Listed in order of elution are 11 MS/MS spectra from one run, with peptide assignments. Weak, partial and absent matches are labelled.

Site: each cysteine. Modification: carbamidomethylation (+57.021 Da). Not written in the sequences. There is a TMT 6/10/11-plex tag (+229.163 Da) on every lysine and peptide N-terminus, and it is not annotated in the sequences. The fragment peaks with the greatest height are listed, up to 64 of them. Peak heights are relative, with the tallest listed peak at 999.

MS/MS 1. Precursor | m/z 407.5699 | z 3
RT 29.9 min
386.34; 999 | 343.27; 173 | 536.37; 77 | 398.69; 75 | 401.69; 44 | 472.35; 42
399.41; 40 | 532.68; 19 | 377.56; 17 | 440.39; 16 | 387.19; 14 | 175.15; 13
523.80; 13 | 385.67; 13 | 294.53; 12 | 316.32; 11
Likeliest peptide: RALDLTM[Oxidation]R
Match confidence: 98%
Modified residues: oxidation on M7; Formula: C48[13C]4H94N15[15N]O15S; Monoisotopic mass: 1219.6910 Da; Species: Mus musculus
Marked peaks:
343.27,b(4)^2
386.34,b(1)
387.19,b(1) 13C
401.69,parent-H2O^3
536.37,y(4)

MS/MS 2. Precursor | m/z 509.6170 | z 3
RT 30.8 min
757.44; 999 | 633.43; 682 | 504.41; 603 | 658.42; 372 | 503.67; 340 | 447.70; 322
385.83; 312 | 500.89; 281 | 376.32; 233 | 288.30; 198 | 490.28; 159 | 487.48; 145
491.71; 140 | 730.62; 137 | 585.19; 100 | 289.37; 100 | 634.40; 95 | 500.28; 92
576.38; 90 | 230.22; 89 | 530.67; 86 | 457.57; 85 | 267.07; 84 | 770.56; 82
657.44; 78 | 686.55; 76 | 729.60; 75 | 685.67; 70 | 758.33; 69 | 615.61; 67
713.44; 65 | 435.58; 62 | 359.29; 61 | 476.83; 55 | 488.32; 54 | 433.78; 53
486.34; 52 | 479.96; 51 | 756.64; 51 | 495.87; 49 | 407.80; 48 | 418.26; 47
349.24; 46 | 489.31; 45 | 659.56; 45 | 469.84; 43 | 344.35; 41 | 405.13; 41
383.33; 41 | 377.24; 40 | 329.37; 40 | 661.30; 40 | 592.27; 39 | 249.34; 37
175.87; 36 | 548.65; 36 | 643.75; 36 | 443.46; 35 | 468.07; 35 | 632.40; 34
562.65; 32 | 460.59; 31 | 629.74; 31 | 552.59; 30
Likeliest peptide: EMPAVHEQK
Match confidence: 99%
Modified residues: only the fixed ones; Formula: C61[13C]8H113N15[15N]2O19S; Monoisotopic mass: 1525.8328 Da; Species: Mus musculus
Marked peaks:
376.32,y(1)
377.24,y(1) 13C
385.83,y(4)^2
447.70,b(6)^2
486.34,y(2)-H2O
490.28,b(2)
503.67,parent-H2O^3
504.41,y(2)
585.19,y(8)^2
633.43,y(3)
634.40,y(3) 13C
658.42,b(4)
659.56,b(4) 13C
757.44,b(5)
758.33,b(5) 13C
770.56,y(4)

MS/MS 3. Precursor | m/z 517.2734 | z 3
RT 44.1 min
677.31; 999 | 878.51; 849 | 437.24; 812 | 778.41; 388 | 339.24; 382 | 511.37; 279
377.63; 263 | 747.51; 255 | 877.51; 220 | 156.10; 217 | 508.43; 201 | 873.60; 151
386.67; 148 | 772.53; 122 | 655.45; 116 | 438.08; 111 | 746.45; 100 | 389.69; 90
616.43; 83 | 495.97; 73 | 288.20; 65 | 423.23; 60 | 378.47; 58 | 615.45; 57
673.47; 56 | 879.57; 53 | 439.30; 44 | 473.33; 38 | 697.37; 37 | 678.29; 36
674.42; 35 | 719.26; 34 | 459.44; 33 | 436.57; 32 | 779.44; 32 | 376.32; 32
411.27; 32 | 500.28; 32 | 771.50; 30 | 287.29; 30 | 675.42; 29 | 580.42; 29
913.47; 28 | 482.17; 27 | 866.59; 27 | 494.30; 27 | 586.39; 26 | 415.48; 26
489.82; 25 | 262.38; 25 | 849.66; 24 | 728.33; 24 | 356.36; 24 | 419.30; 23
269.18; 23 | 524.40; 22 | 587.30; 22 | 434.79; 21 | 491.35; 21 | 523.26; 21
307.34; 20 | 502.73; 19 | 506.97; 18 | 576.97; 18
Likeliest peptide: ATALSVTPEM[Oxidation]ER
Match confidence: 99%
Modified residues: oxidation on M10; Formula: C62[13C]4H113N16[15N]O23S; Monoisotopic mass: 1548.8020 Da; Species: Mus musculus
Marked peaks:
339.24,y(5)^2
386.67,b(6)^2
389.69,y(6)^2
437.24,b(7)^2
473.33,b(3)
511.37,parent-H2O^3
580.42,y(4)
586.39,b(4)
616.43,y(11)-H2O^2
655.45,b(5)-H2O
673.47,b(5)
677.31,y(5)
678.29,y(5) 13C
772.53,b(6)
778.41,y(6)
779.44,y(6) 13C
873.60,b(7)
877.51,y(7)

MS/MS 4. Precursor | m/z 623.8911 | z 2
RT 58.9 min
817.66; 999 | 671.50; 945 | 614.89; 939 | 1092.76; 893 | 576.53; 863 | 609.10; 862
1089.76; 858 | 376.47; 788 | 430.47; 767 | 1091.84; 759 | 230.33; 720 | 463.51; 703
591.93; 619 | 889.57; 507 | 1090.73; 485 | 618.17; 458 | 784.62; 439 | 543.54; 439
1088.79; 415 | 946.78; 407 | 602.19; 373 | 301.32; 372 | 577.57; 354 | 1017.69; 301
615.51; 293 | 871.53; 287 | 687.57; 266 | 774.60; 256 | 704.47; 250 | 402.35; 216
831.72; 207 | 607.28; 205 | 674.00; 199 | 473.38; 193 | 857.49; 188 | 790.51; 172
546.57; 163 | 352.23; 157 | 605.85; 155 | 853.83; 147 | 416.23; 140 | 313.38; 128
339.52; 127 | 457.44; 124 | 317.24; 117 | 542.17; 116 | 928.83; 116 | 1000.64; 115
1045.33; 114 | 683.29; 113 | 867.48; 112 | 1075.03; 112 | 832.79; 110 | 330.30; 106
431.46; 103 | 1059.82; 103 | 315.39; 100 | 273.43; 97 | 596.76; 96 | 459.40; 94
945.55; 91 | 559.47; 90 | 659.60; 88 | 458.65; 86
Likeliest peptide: AEIQLSK
Match confidence: 99%
Modified residues: only the fixed ones; Formula: C50[13C]8H101N11[15N]2O16; Monoisotopic mass: 1245.7698 Da; Species: Mus musculus
Marked peaks:
273.43,a(1)
301.32,b(1)
376.47,y(1)
402.35,a(2)
430.47,b(2)
431.46,b(2) 13C
463.51,y(2)
543.54,b(3)
559.47,y(3)-NH3
576.53,y(3)
577.57,y(3) 13C
614.89,parent-H2O^2
671.50,b(4)
687.57,y(4)-NH3
704.47,y(4)
784.62,b(5)
817.66,y(5)
871.53,b(6)
946.78,y(6)

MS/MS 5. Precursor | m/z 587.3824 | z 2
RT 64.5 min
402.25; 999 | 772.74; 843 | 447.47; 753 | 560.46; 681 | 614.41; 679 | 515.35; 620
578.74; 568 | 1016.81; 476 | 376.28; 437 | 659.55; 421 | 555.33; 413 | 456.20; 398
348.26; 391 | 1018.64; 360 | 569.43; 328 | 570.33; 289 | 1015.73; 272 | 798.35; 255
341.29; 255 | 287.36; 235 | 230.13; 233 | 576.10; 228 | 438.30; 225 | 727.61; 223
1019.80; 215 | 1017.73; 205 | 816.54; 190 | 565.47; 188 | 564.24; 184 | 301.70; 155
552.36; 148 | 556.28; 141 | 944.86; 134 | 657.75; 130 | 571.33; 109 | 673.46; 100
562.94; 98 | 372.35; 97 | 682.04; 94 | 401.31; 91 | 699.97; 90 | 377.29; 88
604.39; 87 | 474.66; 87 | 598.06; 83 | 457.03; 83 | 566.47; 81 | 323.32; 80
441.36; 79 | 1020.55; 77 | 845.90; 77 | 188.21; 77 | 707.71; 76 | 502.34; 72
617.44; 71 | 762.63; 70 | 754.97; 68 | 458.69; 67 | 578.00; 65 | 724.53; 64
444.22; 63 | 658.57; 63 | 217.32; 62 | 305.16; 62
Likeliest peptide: GDIVIAK
Match confidence: 50%
Other contenders: GDIVLAK 50%
Marked peaks, taking the likeliest candidate:
287.36,b(1)
376.28,y(1)
377.29,y(1) 13C
402.25,b(2)
444.22,y(6)^2
447.47,y(2)
515.35,b(3)
560.46,y(3)
578.74,parent-H2O^2
614.41,b(4)
659.55,y(4)
727.61,b(5)
772.74,y(5)

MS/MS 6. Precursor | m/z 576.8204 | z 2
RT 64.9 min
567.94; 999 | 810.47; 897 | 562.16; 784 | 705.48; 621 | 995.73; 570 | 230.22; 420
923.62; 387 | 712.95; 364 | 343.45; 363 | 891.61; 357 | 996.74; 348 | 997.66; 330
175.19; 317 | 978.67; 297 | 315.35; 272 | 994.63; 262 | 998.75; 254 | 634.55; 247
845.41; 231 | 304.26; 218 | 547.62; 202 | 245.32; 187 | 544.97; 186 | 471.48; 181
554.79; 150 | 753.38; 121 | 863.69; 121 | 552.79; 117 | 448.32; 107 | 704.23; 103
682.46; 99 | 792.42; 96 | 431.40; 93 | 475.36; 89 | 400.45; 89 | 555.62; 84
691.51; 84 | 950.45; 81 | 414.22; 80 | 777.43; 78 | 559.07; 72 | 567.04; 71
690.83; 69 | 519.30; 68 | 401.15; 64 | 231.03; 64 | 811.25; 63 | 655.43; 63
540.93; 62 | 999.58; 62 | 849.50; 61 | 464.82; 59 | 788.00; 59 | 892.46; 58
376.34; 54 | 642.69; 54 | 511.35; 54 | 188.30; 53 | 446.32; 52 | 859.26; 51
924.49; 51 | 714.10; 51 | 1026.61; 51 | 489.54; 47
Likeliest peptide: LGAYAWSR
Match confidence: 99%
Modified residues: only the fixed ones; Formula: C51[13C]4H82N13[15N]O13; Monoisotopic mass: 1151.6290 Da; Species: Mus musculus
Marked peaks:
175.19,y(1)
245.32,y(2)-NH3
315.35,a(1)
343.45,b(1)
400.45,b(2)
431.40,y(3)-NH3
448.32,y(3)
471.48,b(3)
519.30,y(4)
567.94,parent-H2O^2
634.55,b(4)
682.46,y(5)
705.48,b(5)
753.38,y(6)
792.42,y(7)-H2O
810.47,y(7)
891.61,b(6)
892.46,b(6) 13C
978.67,b(7)

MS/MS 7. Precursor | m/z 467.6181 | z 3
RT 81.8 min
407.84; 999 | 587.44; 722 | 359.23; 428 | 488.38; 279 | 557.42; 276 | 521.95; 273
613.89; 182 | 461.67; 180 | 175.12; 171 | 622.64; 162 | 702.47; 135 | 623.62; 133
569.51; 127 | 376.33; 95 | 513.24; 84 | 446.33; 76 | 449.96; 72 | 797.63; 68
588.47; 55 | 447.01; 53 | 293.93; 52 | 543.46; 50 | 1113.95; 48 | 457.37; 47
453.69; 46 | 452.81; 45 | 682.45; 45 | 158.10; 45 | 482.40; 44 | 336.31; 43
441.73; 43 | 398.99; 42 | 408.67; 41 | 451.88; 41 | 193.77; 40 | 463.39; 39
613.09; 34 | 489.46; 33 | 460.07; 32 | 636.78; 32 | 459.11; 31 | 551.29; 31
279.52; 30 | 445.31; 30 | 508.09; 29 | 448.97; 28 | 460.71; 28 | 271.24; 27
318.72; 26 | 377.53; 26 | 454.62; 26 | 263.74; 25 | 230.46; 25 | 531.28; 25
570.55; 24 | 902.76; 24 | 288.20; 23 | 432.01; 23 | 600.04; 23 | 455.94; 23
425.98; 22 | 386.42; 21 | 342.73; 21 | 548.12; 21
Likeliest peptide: RLSLDVEALR
Match confidence: 98%
Modified residues: only the fixed ones; Formula: C58[13C]4H110N17[15N]O18; Monoisotopic mass: 1399.8350 Da; Species: Mus musculus
Marked peaks:
175.12,y(1)
271.24,y(2)-NH3
288.20,y(2)
359.23,y(3)
386.42,b(1)
407.84,b(5)^2
451.88,y(8)^2
457.37,b(6)^2
461.67,parent-H2O^3
482.40,b(2)-NH3
488.38,y(4)
489.46,y(4) 13C
513.24,b(7)-H2O^2 or b(7)-NH3^2
521.95,b(7)^2
557.42,b(8)^2
569.51,b(3)-NH3 or y(5)-H2O
587.44,y(5)
588.47,y(5) 13C
613.89,b(9)^2
702.47,y(6)

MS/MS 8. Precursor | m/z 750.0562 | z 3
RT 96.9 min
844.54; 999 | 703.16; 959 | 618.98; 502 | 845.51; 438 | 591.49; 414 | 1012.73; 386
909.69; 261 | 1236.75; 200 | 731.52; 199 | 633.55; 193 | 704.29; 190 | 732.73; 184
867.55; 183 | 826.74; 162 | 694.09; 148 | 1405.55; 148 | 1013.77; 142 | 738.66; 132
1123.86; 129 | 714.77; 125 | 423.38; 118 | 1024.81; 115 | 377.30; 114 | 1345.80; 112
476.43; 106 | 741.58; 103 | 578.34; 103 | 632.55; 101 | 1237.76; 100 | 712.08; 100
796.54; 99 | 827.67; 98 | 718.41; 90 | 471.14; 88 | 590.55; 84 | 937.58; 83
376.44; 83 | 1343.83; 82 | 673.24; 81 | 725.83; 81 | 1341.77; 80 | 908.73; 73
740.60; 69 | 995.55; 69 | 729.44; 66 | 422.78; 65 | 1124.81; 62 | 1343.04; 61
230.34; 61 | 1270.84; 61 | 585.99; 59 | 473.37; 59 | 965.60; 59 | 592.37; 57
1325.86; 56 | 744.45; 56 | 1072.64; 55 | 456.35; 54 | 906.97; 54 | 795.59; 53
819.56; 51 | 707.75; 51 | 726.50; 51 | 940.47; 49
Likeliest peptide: IMEQIPAPAQNTFSASSAR
Match confidence: 90%
Modified residues: only the fixed ones; Formula: C94[13C]4H159N26[15N]O31S; Monoisotopic mass: 2247.1521 Da; Species: Mus musculus
Marked peaks:
456.35,b(2)-H2O
471.14,y(9)^2
473.37,y(5)-H2O
578.34,y(6)
618.98,y(12)^2
694.09,y(14)-H2O^2
703.16,y(14)^2
712.08,b(11)^2
731.52,b(4)
744.45,parent-H2O^3
844.54,b(5)
845.51,b(5) 13C
940.47,y(9)
1012.73,b(7)
1013.77,b(7) 13C
1236.75,y(12)
1237.76,y(12) 13C

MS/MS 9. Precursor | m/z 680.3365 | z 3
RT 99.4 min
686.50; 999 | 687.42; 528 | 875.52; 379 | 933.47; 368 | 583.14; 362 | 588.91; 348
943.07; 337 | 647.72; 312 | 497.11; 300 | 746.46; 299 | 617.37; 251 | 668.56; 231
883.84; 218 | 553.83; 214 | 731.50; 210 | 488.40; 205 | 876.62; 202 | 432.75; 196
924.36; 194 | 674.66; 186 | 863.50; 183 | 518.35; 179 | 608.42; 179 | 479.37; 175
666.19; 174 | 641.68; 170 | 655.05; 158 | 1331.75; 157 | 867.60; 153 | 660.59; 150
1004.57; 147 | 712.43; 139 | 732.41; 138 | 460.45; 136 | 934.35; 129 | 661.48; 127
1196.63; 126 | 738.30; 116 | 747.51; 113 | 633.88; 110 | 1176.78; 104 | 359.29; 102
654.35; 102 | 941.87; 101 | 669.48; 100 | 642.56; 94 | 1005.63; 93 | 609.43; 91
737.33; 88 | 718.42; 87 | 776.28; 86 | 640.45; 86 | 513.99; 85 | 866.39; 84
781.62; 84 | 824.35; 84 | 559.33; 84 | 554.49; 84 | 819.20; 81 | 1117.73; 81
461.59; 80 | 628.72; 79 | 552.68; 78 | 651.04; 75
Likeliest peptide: EEEDEMGAGVASGTAK
Match confidence: 85%
Other contenders: something else 15%
Modified residues: only the fixed ones; Formula: C78[13C]8H141N19[15N]2O33S; Monoisotopic mass: 2037.9930 Da; Species: Mus musculus
Marked peaks:
359.29,b(1) or y(1)-NH3
460.45,y(8)^2
488.40,b(2)
617.37,b(3)
654.35,y(12)^2
737.33,b(13)-H2O^2
746.46,b(13)^2 or y(6)-NH3
776.28,y(14)^2

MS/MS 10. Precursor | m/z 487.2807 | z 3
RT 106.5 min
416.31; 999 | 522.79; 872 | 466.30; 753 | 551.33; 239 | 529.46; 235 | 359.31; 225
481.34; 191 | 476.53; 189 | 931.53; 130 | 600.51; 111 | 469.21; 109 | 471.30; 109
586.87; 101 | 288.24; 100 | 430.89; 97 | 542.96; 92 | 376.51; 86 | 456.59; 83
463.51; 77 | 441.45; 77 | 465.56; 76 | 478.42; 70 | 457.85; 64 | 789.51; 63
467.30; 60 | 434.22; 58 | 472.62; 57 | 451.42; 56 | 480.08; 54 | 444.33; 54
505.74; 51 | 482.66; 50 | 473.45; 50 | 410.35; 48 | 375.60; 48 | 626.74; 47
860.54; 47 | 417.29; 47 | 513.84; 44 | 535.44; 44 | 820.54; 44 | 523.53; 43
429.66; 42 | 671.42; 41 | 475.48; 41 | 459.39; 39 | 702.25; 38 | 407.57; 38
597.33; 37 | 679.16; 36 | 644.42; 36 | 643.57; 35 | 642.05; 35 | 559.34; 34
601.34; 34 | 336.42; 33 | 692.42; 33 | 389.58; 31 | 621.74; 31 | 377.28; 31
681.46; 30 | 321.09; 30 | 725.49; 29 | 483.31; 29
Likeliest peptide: TDITEAALGALR
Match confidence: 99%
Modified residues: only the fixed ones; Formula: C60[13C]4H111N16[15N]O21; Monoisotopic mass: 1458.8245 Da; Species: Mus musculus
Marked peaks:
288.24,y(2)
336.42,y(7)^2
359.31,y(3)
416.31,y(4)
417.29,y(4) 13C
430.89,b(6)^2
451.42,y(9)^2
466.30,b(7)^2
481.34,parent-H2O^3
522.79,b(8)^2
529.46,y(5)
551.33,b(9)^2
559.34,b(3)
586.87,b(10)^2
600.51,y(6)
601.34,y(6) 13C
671.42,y(7)
789.51,b(5)
860.54,b(6)
931.53,b(7)

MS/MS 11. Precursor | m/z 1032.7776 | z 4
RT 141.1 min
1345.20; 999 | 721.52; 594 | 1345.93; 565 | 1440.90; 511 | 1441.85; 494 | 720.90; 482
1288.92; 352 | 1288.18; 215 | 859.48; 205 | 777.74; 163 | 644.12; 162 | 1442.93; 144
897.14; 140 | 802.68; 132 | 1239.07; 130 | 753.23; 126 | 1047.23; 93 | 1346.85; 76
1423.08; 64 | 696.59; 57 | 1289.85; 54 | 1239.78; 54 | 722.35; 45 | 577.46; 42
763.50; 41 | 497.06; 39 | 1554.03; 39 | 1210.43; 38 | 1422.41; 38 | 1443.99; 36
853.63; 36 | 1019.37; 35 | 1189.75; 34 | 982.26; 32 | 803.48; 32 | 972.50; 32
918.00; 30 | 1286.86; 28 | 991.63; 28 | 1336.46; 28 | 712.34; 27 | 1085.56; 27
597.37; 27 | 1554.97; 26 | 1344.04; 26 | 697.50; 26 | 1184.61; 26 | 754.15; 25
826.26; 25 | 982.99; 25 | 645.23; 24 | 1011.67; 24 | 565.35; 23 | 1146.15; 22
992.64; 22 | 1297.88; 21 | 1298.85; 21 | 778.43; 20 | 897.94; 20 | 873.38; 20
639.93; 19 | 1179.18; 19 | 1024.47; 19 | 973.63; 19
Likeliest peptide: SHPSAPWTGQIIVTEEEPTEGVIPGPPTDLSVTEATR
Match confidence: 90%
Modified residues: only the fixed ones; Formula: C179[13C]4H288N45[15N]O62; Monoisotopic mass: 4127.0902 Da; Species: Mus musculus
Marked peaks:
577.46,y(5)
644.12,y(12)^2
696.59,b(11)^2
720.90,y(14)^2
753.23,b(12)^2
763.50,y(7)
777.74,y(15)^2
802.68,b(13)^2
859.48,y(8)-NH3
982.26,b(16)^2
991.63,y(9)
1019.37,y(20)^2
1189.75,y(11)
1210.43,b(20)^2
1239.07,b(21)^2
1286.86,y(12)
1288.18,b(22)^2
1440.90,y(14)
1441.85,y(14) 13C
1554.03,y(15)
1554.97,y(15) 13C

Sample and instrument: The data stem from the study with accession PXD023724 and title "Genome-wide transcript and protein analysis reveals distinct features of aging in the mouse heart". Material from Mus musculus was analysed. Cross-sectional aging study of hearts from genetically diverse Diversity Outbred mice at 6, 12 and 18 months of age, combining transcriptome and TMT proteome data to find age-related changes and genetic loci modulating them. Ten mice of mixed age and sex were labelled per TMT 10-plex batch, and each batch was fractionated. Recorded for this sample: strain: Diversity Outbred; material: heart; mixed in run: 10 mice of ages 6, 12 and 18 months, both sexes. Cleaved with trypsin. Fragmentation: CID; instrument: Orbitrap Fusion. Fragment tolerance: 0.5 m/z.